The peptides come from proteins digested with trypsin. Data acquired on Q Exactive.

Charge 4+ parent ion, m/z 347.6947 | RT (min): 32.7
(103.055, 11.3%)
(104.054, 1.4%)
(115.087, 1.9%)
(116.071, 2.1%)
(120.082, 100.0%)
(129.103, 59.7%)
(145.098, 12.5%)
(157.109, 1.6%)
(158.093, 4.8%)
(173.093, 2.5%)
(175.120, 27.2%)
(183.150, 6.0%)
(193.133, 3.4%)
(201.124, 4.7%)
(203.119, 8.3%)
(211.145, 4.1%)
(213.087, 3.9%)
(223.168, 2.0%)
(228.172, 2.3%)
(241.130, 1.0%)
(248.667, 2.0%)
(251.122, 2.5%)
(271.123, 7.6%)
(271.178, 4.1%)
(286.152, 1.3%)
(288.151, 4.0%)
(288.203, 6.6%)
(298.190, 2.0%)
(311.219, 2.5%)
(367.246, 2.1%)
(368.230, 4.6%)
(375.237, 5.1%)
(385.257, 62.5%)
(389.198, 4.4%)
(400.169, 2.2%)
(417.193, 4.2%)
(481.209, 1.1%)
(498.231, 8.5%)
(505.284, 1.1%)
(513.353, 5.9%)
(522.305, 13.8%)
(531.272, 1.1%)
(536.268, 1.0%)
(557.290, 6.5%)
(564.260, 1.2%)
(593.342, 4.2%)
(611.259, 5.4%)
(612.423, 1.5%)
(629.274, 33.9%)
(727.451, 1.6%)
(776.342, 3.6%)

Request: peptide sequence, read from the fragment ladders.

The precursor's neutral mass is 1386.750 Da, given m/z 347.6947 and charge 4+.

From the C-terminus, the y series, with water plus one proton (19.018) as its origin:
y1 175.120: +156.102 = R
y2 288.203: +113.083 = L/I
y3 385.257: +97.054 = P
y4 513.353: +128.096 = K
y5 612.423: +99.070 = V
y6 727.451: +115.028 = D
Gap between the last y ion and the whole peptide (MH+): 660.31 = an unassigned stretch

b series, read from the N-terminus, starting from a proton (1.007):
b? 564.260: +563.253 = an unassigned stretch
b? 776.342: +212.082 = a gap consistent with D + P

b 564.260 plus y 727.451 differs from the neutral mass plus two protons by 97.05 = P

Combined: <gap 563.253>PDVKPLR. These steps give only the mass of each gap. Each L may be isoleucine.

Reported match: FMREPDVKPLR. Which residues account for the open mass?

563.253 = FMRE (calculated 563.253)
Peptide mass: 1386.744 Da (calculated).

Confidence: high
Explained peaks: 120.082: imm(F); 385.257: y3; 175.120: y1; 498.231: internal REPD; 288.203: y2; 183.150: internal PL-CO; 513.353: y4; 158.093: y1-NH3; 368.230: y3-NH3; 417.193: internal MRE; 271.178: y2-NH3; 211.145: internal PL; 288.151: internal MR; 213.087: internal PD; 776.342: b6; 193.133: y3(2+); 251.122: a2; 228.172: internal VK; 367.246: y3-H2O; 248.667: y4-NH3(2+); 157.109: y1-H2O; 727.451: y6; 612.423: y5; 104.054: imm(M); 286.152: internal RE; 564.260: b4; 536.268: a4